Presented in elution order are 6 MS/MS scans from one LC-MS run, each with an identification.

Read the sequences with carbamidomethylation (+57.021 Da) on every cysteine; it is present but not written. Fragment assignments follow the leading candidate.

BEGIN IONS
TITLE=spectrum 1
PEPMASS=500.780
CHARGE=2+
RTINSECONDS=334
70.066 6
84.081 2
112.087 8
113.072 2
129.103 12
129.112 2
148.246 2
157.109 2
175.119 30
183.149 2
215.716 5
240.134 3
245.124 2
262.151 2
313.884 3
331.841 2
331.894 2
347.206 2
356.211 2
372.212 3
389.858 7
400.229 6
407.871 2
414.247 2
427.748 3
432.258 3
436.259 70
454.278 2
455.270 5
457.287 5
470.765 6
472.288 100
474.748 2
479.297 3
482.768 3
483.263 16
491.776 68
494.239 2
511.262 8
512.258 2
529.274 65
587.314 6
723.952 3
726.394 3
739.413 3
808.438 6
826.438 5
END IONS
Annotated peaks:
175.119	y1 +R
262.151	y2 +S
472.288	y4 +PI
587.314	y5 +D
372.212	y6²⁺ +R
436.259	y7²⁺ +K
414.247	b3 +EKR
529.274	b4 +D
739.413	b6 +PI
826.438	b7 +S
157.109	y1-H2O
245.124	y2-NH3
454.278	y4-H2O
726.394	y6-NH3
427.748	y7-NH3²⁺
240.134	b2-H2O
511.262	b4-H2O
808.438	b7-H2O
491.776	precursor-H2O²⁺
400.229	int KRD
70.066	immonium P
84.081	immonium K-NH3
112.087	immonium R-NH3
Best hit: EKRDPISR
Probability correct: 99%
Bond coverage: 6 of 7
From protein: Large ribosomal subunit protein bL19 (rplS, Q0RDP5)
Protein's organism: Frankia alni
Residues the ladder does not order: P5-I6

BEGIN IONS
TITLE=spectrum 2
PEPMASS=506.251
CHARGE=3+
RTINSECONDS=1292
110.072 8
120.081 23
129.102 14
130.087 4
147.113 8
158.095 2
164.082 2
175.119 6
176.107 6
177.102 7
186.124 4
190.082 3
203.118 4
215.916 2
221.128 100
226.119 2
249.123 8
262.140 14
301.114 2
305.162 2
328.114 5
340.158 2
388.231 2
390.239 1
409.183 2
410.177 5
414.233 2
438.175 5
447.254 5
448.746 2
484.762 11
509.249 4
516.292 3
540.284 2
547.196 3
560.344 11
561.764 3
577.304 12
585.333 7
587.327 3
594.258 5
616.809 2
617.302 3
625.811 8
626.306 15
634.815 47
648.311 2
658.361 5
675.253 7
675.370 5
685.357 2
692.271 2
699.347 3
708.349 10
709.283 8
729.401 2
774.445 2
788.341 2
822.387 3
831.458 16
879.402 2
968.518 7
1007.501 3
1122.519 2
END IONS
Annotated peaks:
175.119	y1 +R
388.231	y4 +AAA
516.292	y5 +Q
587.327	y6 +A
658.361	y7 +A
729.401	y8 +A
547.196	b4
675.253	b5 +Q
788.341	b6 +L
158.095	y1-NH3
Best hit: RCDDQLAAAQAAAR
Probability correct: 90%
Bond coverage: 8 of 13
From protein: 4-alpha-glucanotransferase (malQ, Q0RPM8)
Protein's organism: Frankia alni
Residues the ladder does not order: R1-D4

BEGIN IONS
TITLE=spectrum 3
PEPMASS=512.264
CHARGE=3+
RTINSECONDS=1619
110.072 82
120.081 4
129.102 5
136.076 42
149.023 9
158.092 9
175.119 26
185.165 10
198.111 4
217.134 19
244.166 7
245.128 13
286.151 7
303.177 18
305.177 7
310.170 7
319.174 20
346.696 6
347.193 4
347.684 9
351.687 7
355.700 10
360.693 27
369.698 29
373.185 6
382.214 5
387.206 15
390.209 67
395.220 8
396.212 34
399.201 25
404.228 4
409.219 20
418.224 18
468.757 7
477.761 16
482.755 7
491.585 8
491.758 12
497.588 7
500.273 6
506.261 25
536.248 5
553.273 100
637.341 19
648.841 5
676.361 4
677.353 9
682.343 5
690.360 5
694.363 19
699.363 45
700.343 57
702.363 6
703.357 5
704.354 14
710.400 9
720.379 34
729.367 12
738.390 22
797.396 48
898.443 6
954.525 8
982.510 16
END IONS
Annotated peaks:
175.119	y1 +R
303.177	y3 +GA
390.209	y4 +S
553.273	y5 +Y
700.343	y6 +F
797.396	y7 +P
399.201	y7²⁺
898.443	y8 +T
648.841	y11²⁺ +RLE
699.363	y12²⁺ +T
198.111	b3²⁺ +HTR
637.341	b5 +LE
319.174	b5²⁺
738.390	b6 +T
369.698	b6²⁺
418.224	b7²⁺ +P
982.510	b8 +F
491.758	b8²⁺
158.092	y1-NH3
286.151	y3-NH3
373.185	y4-NH3
536.248	y5-NH3
690.360	y12-H2O²⁺
310.170	b5-H2O²⁺
720.379	b6-H2O
360.693	b6-H2O²⁺
409.219	b7-H2O²⁺
482.755	b8-H2O²⁺
506.261	precursor-H2O³⁺
217.134	int PF-CO
245.128	int PF
110.072	immonium H
120.081	immonium F
136.076	immonium Y
Best hit: HTRLETPFYSGAR
Probability correct: 99%
Bond coverage: 10 of 12
From protein: Coproheme decarboxylase (chdC, Q0RNY3)
Protein's organism: Frankia alni
Residues the ladder does not order: L4-E5, G11-A12

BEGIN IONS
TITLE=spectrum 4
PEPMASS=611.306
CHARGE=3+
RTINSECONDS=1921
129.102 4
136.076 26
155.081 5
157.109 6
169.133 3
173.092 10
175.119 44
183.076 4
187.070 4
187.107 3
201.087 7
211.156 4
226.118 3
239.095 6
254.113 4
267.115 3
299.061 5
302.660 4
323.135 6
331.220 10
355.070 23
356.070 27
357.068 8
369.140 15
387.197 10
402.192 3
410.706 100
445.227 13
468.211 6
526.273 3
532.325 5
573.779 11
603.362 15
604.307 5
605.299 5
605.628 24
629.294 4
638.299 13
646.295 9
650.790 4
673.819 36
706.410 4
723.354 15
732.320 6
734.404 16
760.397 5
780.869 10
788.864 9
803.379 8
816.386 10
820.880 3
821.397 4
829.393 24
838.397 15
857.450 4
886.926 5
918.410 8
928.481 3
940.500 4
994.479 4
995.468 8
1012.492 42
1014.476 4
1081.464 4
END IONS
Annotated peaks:
175.119	y1 +R
387.197	y3 +PD
410.706	y7²⁺
650.790	y11²⁺
732.320	y12²⁺ +Y
788.864	y13²⁺ +L
838.397	y14²⁺ +V
532.325	b4
603.362	b5 +A
734.404	b6 +M
1012.492	b8 +YD
723.354	b12²⁺
829.393	b14²⁺ +PD
157.109	y1-H2O
526.273	y4-NH3
803.379	y7-NH3
402.192	y7-NH3²⁺
918.410	y8-NH3
1081.464	y9-NH3
994.479	b8-H2O
995.468	b8-NH3
820.880	b14-NH3²⁺
706.410	a6
605.299	precursor-H2O³⁺
605.628	precursor-NH3³⁺
136.076	immonium Y
Best hit: RVLYAMYDGGYRPDR
Probability correct: 90%
Bond coverage: 9 of 14
From protein: DNA gyrase subunit A (gyrA, Q0RUP1)
Protein's organism: Frankia alni
Residues the ladder does not order: Y7-D8, G9-R12, P13-D14

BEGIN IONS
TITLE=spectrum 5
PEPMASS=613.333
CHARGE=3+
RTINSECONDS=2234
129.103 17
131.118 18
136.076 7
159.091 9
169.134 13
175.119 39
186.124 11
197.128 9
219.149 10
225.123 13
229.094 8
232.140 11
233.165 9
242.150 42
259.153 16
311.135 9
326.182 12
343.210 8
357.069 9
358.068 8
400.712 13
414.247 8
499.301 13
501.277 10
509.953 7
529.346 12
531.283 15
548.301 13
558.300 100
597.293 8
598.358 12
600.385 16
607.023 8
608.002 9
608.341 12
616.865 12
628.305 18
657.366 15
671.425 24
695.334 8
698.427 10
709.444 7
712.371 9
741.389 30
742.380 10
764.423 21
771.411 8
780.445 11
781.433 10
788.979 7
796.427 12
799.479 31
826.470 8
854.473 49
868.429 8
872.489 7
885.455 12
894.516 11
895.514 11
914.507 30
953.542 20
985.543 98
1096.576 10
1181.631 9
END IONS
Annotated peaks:
175.119	y1 +R
343.210	y3 +PA
414.247	y4 +A
501.277	y5 +S
558.300	y6 +G
657.366	y7 +V
771.411	y8 +N
885.455	y9 +N
628.305	b6
741.389	b7 +I
854.473	b8 +L
953.542	b9 +V
1181.631	b11 +NN
326.182	y3-NH3
868.429	y9-NH3
Best hit: AGERVDILVNNVGSAPAR
Probability correct: 99%
Bond coverage: 11 of 17
From protein: 3-oxoacyl-[acyl-carrier-protein] reductase (fabG, Q0RS00)
Protein's organism: Frankia alni
Residues the ladder does not order: A1-D6, P16-A17

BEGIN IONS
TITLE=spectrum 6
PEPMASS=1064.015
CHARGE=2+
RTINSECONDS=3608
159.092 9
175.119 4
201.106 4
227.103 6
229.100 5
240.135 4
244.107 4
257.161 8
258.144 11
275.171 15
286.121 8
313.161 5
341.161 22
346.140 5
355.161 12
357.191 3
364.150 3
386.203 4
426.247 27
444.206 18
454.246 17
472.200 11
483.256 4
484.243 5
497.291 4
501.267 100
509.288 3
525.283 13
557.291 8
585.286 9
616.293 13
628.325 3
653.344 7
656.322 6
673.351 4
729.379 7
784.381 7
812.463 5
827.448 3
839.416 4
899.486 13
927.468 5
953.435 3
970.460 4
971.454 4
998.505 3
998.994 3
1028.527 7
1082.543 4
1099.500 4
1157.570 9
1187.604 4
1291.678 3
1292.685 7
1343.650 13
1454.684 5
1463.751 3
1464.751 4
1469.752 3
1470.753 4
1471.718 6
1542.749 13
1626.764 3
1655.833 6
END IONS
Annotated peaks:
275.171	y2 +QK
501.267	y4 +PE
616.293	y5 +D
729.379	y6 +L
899.486	y8 +GL
1028.527	y9 +E
1157.570	y10 +E
1343.650	y11 +W
1471.718	y12 +Q
1542.749	y13 +A
1655.833	y14 +L
229.100	b2 +MP
286.121	b3 +G
472.200	b4 +W
585.286	b5 +L
656.322	b6 +A
784.381	b7 +Q
970.460	b8 +W
1099.500	b9 +E
1626.764	b14
257.161	y2-H2O
258.144	y2-NH3
386.203	y3-H2O
483.256	y4-H2O
484.243	y4-NH3
1454.684	y12-NH3
953.435	b8-NH3
201.106	a2
444.206	a4
557.291	a5
628.325	a6
227.103	int PE
244.107	int GW
341.161	int PGW
355.161	int PEQ
357.191	int GWL
454.246	int PGWL
525.283	int PGWLA
653.344	int PGWLAQ
159.092	immonium W
Best hit: MPGWLAQWEEGLLDPEQK
Probability correct: 99%
Bond coverage: 13 of 17
From protein: Citrate synthase (gltA, Q0RUE9)
Protein's organism: Frankia alni
Residues the ladder does not order: M1-P2, G11-L12, P15-E16, Q17-K18

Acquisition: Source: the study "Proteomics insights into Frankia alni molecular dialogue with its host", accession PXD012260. The sample under study is from Frankia alni ACN14a. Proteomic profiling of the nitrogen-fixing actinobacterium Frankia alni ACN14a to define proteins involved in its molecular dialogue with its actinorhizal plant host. Conditions of this sample: strain: ACN14a. The sample was digested using trypsin. The mass spectrometer used for acquisition was Q Exactive.